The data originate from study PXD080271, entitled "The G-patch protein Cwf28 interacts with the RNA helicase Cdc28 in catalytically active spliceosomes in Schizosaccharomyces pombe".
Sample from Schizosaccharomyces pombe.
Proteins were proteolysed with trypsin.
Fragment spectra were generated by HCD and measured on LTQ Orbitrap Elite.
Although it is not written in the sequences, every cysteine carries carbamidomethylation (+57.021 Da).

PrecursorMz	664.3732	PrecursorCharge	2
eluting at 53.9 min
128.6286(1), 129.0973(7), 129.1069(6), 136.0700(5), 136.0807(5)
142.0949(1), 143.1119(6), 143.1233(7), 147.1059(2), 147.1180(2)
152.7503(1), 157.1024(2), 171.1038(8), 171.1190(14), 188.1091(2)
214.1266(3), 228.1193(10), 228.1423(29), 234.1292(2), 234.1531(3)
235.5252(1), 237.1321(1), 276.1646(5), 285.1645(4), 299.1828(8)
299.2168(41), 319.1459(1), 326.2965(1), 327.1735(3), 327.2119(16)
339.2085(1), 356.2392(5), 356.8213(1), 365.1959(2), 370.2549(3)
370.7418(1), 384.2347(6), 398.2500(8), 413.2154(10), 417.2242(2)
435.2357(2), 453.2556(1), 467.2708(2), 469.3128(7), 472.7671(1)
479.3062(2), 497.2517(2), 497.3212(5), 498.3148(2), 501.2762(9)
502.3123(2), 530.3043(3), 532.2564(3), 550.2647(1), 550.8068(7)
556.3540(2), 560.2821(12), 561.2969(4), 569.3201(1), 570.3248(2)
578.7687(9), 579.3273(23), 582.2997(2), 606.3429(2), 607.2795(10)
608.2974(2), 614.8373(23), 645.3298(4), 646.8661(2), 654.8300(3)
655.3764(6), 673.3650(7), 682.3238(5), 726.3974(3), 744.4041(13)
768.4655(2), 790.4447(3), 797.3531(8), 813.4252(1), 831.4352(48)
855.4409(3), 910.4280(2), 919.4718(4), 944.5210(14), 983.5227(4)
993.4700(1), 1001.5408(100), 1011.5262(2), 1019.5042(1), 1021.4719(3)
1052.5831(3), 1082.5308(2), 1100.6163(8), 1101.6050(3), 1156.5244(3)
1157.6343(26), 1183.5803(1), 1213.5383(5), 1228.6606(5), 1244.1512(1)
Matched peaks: y3 (413.2154); y4 (560.2821); y5 (673.3650); y6 (744.4041); y7 (831.4352); y8 (944.5210); y8^2+ (472.7671); y9 (1001.5408); y9^2+ (501.2762); y10 (1100.6163); y10^2+ (550.8068); y11 (1157.6343); y11^2+ (579.3273); y12 (1228.6606); y12^2+ (614.8373); b8 (655.3764); b9 (768.4655); b11 (1052.5831); y6-H2O (726.3974); y7-H2O (813.4252); y9-H2O (983.5227); y11-H2O^2+ (570.3248); b6-H2O (479.3062)
Leading candidate: VAGVGLSALFHEK 99%
Modifications: none
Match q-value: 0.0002
Protein match: Small ribosomal subunit protein uS12A (rps23, P0CT75)
Organism: Schizosaccharomyces pombe
Stretches of unproven order: E12-K13